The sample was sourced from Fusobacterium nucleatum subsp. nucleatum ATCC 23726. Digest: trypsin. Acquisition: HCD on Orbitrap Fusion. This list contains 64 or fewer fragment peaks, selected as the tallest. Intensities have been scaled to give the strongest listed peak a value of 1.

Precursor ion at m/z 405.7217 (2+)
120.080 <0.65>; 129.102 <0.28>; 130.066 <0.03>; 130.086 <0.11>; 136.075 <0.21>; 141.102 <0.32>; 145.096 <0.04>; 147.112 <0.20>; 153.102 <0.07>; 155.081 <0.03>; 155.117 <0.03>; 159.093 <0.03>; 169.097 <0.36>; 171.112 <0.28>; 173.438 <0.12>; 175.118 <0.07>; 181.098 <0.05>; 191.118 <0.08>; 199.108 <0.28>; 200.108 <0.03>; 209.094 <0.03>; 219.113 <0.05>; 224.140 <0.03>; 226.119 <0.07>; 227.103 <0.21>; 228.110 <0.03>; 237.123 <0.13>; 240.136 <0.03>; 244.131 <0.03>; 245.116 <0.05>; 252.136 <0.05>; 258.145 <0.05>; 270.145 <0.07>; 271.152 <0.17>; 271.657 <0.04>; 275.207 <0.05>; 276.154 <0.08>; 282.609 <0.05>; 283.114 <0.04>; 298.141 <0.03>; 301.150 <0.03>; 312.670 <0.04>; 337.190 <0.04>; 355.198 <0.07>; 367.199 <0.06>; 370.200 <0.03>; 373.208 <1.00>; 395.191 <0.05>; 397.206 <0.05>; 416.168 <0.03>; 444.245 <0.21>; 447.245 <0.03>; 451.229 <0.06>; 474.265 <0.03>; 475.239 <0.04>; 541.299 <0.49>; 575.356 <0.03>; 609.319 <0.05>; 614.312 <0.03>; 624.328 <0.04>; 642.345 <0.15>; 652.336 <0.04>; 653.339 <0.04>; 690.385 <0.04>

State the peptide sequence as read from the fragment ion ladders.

Since the precursor at m/z 405.7217 has charge 2+, its neutral mass is 809.429 Da.

y ladder, starting at 19.018 for water plus a proton, read from the C-terminus:
y1 147.112: +128.094 = K
y2 276.154: +129.042 = E
y3 373.208: +97.054 = P
y4 444.245: +71.037 = A
y5 541.299: +97.054 = P
y6 642.345: +101.046 = T
Last y ion to whole peptide (MH+): 168.09 = a gap that fits A + P (order open)

The b-ion series, read from the N-terminus, with a start of 1.007 (one proton):
b2 169.097: +168.090 = a gap that fits A + P (order open)
b3 270.145: +101.048 = T
b4 367.199: +97.054 = P

Combined: [168.090 Da]TPAPEK. These steps give only the mass of each gap.

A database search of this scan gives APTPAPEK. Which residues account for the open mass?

AP weighs 168.090, for the gap of 168.090.
The whole peptide comes to 809.428 Da, against 809.429 measured.

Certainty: very strong
Peak identities: y1-H2O 129.102; y1-NH3 130.086; a2 141.102; y1 147.112; b2 169.097; int. PT-CO 171.112; int. PT-H2O 181.098; int. PT 199.108; int. PE-H2O 209.094; int. PE 227.103; b3-H2O 252.136; y2-H2O 258.145; b3 270.145; y5 2+ 271.152; y2 276.154; int. APE 298.141; y6-H2O 2+ 312.670; y3-H2O 355.198; b4 367.199; y7 2+ 370.200; y3 373.208; int. PAPE 395.191; precursor-NH3 2+ 397.206; y4 444.245; y5 541.299; y6-H2O 624.328; y6 642.345